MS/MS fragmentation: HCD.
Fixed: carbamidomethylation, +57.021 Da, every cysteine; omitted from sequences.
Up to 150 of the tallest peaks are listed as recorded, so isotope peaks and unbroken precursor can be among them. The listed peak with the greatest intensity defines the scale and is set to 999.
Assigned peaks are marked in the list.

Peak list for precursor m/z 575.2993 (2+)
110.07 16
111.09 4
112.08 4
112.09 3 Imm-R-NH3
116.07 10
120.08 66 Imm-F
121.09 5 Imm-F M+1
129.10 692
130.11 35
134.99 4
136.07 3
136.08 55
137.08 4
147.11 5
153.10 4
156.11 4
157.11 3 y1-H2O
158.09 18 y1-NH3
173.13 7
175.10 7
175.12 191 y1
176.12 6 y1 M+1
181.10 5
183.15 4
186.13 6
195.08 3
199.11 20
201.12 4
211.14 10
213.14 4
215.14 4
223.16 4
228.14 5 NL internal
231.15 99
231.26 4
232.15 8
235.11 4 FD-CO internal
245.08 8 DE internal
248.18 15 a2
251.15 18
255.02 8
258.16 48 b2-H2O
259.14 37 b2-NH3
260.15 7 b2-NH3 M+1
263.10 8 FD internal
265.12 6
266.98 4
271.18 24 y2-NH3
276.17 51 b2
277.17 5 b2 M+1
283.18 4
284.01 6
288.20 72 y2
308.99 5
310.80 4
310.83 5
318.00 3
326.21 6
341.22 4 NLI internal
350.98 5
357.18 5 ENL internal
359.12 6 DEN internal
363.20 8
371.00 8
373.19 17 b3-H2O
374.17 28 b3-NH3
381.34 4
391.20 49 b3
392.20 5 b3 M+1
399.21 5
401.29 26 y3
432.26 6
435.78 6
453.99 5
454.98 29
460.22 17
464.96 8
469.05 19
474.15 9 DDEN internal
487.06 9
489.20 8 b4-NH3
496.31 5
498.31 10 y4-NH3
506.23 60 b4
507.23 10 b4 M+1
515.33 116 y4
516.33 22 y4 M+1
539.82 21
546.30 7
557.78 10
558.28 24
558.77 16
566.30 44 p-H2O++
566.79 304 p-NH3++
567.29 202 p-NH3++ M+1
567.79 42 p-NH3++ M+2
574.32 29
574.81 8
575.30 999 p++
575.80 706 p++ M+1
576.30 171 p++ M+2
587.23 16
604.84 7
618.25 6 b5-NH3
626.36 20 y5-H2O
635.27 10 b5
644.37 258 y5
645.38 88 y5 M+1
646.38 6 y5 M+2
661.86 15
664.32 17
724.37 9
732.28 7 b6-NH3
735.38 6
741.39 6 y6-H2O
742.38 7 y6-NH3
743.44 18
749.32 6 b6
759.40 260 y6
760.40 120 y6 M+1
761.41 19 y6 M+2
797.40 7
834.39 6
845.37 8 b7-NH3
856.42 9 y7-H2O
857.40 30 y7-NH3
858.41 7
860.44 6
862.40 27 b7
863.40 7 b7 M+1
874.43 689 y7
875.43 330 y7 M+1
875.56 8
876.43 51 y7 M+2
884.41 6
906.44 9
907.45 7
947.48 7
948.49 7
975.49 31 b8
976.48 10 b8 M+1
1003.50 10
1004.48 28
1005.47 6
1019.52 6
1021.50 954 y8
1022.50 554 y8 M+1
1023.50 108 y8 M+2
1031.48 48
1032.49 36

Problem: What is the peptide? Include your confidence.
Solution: KFDDENLIR (0.99)